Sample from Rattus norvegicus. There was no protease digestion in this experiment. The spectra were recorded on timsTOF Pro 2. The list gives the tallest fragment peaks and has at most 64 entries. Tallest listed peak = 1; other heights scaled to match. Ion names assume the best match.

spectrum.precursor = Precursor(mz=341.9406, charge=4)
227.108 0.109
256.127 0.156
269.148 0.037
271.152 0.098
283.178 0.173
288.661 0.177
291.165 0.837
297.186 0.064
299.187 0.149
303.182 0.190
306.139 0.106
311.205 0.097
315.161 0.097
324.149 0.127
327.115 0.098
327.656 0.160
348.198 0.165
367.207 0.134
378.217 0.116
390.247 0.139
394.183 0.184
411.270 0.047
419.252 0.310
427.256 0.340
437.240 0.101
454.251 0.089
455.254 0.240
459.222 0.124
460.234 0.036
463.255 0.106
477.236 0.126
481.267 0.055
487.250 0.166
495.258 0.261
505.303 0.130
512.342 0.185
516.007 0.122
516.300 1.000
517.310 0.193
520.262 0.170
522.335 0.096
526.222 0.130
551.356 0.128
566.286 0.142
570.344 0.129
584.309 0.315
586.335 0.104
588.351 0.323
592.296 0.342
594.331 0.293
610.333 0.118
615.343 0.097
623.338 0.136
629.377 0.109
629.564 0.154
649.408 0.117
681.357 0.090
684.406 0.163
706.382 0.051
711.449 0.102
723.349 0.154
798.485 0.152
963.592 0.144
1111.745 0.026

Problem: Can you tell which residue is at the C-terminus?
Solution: Serine, symbol S.

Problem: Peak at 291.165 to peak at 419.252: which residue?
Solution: Peak-to-peak difference 128.087; matches lysine (K), residue mass 128.095.

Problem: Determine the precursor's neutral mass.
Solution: Mass (neutral) 1363.733 Da, computed as (m/z − 1.00728) × 4.

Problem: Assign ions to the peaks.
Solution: 291.165 = y(3) | 419.252 = y(4) | 516.300 = y(5) | 684.406 = y(7) | 378.217 = y(8)^2+ | 227.108 = b(2) | 324.149 = b(3) | 610.333 = b(6) | 681.357 = b(7) | 570.344 = y(6)-NH3 | 306.139 = b(3)-H2O | 592.296 = b(6)-H2O | 256.127 = int SAP | 297.186 = int PAK | 411.270 = int PKKG | 455.254 = int PAKSA | 522.335 = int PAPKK | 517.310 = y(5) isotope

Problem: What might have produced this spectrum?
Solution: PEPAKSAPAPKKGS
Assignment confidence: high, 99%

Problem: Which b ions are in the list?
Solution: b2, b3, b6 and b7.

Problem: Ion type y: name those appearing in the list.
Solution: y3, y4, y5, y7 and y8.